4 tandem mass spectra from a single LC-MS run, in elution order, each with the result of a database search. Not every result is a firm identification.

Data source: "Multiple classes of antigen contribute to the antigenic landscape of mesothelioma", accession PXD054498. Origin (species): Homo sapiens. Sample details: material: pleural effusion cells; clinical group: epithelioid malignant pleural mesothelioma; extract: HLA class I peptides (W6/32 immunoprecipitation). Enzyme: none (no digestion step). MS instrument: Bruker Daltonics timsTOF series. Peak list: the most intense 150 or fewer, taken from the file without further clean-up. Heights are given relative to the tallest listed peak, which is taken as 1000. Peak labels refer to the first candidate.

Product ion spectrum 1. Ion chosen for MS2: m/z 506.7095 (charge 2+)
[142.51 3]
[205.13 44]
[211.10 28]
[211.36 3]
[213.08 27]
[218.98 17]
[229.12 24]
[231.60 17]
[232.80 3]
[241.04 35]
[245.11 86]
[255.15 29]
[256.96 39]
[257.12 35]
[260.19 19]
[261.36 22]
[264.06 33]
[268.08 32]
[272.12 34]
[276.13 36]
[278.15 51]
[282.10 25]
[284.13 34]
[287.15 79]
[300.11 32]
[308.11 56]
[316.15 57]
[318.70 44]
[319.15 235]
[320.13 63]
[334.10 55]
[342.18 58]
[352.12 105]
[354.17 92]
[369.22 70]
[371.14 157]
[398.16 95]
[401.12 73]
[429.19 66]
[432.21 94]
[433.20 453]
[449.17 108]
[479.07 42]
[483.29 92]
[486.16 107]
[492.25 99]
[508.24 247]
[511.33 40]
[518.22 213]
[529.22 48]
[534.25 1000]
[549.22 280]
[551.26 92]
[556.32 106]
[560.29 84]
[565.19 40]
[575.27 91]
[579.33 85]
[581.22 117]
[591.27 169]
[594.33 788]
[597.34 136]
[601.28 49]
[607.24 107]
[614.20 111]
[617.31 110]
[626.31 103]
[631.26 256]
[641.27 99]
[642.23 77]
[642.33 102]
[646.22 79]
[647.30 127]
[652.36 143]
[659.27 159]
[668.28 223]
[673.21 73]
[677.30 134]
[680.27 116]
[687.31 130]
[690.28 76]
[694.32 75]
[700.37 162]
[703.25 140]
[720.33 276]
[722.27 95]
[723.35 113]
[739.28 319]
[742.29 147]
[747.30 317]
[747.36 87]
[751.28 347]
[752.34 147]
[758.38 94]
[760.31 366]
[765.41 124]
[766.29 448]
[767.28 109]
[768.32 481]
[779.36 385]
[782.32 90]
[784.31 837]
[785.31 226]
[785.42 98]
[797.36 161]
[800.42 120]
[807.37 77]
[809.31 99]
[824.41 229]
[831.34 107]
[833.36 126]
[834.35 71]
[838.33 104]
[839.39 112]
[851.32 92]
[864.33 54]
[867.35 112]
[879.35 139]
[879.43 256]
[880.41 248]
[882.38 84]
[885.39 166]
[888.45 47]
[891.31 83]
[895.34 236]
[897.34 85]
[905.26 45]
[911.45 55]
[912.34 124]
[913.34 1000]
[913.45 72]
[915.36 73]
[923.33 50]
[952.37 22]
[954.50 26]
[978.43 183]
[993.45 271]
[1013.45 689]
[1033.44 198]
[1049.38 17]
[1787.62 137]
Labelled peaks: y3 +TAY at 354.17 | y7 at 784.31 | y8 +E at 913.34 | b2 +VE at 229.12 | b6 at 659.27 | b7 +T at 760.31 | b8 +A at 831.34 | y7-H2O at 766.29 | y8-H2O at 895.34 | b2-H2O at 211.10 | b6-H2O at 641.27 | b7-H2O at 742.29 | a6 at 631.26 | y7 M+1 at 785.31
Sequences that fit: {"VEEGDETAY": "90%"}
Monoisotopic mass: 1011.4033 Da | Precursor mass error: +1.1 ppm | Backbone bonds with an ion: 5 of 8 | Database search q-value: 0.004 | Order not shown by the fragments: E3-E6

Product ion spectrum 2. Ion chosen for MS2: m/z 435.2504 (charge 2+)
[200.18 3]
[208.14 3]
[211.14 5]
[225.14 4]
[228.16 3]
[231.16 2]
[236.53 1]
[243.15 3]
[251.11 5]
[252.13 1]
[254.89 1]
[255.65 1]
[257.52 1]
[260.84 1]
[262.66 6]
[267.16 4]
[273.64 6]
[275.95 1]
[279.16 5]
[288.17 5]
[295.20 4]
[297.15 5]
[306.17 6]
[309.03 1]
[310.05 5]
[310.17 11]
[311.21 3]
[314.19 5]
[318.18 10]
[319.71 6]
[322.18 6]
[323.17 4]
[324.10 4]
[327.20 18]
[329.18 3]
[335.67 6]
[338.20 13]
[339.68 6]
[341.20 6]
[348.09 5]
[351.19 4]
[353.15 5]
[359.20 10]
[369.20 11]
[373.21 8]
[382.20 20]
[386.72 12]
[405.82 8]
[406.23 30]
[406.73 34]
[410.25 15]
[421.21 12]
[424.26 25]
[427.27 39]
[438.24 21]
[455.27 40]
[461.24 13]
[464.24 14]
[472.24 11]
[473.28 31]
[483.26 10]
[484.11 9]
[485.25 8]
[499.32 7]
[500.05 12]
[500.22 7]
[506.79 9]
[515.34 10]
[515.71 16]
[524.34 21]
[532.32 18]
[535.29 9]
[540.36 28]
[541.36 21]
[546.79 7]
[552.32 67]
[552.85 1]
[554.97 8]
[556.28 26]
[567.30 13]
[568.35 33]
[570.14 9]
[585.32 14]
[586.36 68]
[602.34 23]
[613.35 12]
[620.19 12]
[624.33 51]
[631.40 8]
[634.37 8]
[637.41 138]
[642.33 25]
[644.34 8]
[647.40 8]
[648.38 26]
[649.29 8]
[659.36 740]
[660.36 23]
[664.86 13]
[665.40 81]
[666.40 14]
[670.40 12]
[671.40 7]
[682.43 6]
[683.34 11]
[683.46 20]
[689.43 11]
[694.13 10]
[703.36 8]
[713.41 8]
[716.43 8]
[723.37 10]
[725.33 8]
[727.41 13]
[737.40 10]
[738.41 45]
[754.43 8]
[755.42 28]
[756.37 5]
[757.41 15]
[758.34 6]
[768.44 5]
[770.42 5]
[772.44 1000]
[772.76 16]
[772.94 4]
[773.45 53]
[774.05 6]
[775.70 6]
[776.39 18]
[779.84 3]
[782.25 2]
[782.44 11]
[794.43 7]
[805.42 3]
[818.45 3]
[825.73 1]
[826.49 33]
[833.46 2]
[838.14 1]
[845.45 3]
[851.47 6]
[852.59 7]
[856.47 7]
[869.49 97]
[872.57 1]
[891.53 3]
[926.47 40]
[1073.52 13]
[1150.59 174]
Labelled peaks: y2 +LW at 318.18 | y4 +RQ at 602.34 | y5 +G at 659.36 | y6 +L at 772.44 | y6++ at 386.72 | b2 +PL at 211.14 | b4 +GR at 424.26 | b5 +Q at 552.32 | b6 +L at 665.40 | y5-NH3 at 642.33 | y6-NH3 at 755.42 | b5-NH3 at 535.29 | b6-NH3 at 648.38 | a6 at 637.41 | precursor at 869.49 | internal LGR at 327.20 | internal LGRQ at 455.27 | y5 M+1 at 660.36 | b6 M+1 at 666.40 | y6 M+1 at 773.45
Sequences that fit: {"PLGRQLW": "75%", "PLGRAGIW": "15%"}

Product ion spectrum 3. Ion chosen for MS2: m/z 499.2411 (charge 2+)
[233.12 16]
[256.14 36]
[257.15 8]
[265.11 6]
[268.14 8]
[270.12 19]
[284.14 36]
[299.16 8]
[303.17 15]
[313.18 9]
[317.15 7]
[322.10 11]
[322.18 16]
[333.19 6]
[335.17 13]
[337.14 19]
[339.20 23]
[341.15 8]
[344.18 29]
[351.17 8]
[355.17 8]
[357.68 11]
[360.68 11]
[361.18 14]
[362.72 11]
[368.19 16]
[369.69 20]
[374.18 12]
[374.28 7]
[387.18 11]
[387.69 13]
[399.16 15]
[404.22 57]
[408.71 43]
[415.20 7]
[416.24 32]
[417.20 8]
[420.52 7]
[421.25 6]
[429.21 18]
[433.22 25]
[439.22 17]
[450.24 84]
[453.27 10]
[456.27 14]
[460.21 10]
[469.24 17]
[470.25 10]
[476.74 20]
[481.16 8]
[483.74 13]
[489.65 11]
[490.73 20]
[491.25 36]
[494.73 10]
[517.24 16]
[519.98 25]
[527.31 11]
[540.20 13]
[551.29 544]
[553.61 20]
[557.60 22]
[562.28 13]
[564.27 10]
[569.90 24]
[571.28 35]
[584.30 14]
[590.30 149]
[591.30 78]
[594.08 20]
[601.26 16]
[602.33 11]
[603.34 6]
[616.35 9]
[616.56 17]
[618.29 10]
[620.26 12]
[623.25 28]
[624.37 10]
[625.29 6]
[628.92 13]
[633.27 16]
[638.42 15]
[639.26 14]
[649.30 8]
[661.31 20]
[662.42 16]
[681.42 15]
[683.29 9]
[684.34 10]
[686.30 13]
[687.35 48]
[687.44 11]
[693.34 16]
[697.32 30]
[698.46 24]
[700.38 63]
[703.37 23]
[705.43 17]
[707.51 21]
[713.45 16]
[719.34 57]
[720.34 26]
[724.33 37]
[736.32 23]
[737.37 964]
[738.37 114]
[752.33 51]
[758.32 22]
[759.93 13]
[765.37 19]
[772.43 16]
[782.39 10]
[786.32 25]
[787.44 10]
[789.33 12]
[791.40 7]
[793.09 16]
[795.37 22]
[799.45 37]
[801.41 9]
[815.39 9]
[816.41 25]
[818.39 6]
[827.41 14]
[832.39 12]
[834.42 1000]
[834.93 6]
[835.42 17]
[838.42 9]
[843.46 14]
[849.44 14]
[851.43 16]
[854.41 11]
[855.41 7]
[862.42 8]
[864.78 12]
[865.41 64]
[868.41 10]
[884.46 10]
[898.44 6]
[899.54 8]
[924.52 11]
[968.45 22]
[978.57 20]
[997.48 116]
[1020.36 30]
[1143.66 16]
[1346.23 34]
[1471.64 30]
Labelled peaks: none
Sequences that fit: no reliable match

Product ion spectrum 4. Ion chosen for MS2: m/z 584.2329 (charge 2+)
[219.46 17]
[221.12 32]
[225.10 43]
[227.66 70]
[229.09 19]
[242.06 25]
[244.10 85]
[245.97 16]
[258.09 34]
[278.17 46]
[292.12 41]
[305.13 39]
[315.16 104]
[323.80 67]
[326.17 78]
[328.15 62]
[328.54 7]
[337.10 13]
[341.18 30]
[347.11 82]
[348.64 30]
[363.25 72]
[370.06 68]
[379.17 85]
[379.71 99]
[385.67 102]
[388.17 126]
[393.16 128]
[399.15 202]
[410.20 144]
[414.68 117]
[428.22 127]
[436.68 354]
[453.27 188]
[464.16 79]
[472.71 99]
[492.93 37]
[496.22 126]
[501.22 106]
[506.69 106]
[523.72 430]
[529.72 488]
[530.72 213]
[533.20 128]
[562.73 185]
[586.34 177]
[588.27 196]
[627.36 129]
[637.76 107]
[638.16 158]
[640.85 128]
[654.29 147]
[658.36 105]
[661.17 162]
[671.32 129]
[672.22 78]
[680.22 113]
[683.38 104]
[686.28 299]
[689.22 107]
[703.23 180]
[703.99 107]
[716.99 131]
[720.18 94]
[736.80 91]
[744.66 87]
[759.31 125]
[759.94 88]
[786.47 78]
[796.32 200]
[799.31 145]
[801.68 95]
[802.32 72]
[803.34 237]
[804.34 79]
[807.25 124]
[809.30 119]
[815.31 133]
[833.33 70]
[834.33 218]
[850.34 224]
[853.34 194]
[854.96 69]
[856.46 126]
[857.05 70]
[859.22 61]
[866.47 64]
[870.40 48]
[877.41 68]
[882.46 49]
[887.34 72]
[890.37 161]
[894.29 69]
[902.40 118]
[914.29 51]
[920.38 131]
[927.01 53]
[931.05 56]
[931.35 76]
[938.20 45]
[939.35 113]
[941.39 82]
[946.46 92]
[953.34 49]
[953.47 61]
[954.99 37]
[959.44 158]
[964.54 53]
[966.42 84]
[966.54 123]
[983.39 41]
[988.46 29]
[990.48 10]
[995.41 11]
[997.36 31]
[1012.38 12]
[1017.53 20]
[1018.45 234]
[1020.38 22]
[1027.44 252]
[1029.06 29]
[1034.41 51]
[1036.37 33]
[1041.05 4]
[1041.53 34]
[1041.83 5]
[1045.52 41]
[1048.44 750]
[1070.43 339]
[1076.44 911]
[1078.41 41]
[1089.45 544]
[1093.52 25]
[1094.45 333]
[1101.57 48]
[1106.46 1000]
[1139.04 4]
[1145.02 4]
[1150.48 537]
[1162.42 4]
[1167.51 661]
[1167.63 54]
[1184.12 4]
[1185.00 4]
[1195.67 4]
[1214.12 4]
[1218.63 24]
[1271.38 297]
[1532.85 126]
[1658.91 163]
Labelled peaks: none
Sequences that fit: not identified